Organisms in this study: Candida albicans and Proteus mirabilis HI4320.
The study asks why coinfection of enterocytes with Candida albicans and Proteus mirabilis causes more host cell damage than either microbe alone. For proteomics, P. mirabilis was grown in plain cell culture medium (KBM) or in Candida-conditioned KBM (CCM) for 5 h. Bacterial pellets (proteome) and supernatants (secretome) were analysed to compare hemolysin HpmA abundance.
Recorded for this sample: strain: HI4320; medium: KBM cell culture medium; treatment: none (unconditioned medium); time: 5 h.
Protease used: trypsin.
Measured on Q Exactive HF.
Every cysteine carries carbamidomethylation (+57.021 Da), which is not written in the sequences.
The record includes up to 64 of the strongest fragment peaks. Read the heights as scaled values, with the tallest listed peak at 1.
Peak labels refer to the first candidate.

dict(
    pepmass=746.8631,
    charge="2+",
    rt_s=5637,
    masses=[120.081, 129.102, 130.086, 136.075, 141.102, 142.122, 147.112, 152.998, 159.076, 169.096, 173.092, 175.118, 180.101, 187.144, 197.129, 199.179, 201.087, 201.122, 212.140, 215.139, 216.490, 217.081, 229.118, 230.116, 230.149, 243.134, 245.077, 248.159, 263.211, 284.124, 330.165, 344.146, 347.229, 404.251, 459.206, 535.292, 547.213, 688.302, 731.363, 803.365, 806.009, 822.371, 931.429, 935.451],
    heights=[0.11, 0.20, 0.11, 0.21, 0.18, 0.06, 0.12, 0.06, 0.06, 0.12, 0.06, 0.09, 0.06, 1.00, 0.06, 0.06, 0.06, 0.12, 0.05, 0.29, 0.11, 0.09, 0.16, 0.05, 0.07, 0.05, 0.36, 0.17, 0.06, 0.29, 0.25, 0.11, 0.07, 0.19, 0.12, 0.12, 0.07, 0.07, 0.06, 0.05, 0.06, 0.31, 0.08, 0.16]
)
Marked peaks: 187.14 is a(2), 245.08 is DE internal, 822.37 is y(8), 215.14 is b(2), 330.17 is b(3), 129.10 is y(1)-18, 404.25 is y(4), 248.16 is y(2), 229.12 is LD internal, 935.45 is y(9), 459.21 is b(4), 147.11 is y(1), 201.12 is VT internal, 535.29 is y(5), 130.09 is y(1)-17, 344.15 is DEV internal, 217.08 is DE-28 internal, 347.23 is y(3), 230.15 is y(2)-18, 197.13 is b(2)-18
Best match: TLDEVLGDDMGVTK 0.99
Molecular formula: C62H105N15O25S
Calculated mass: 1491.7127 Da
Explained intensity: 66%
Cleavages seen: 10 of 13
Protein: Thioredoxin reductase (trxB, B4EV88)
Protein positions: 207-220
Protein's organism: Proteus mirabilis
Residues the ladder does not order: T1-L2, G7-D9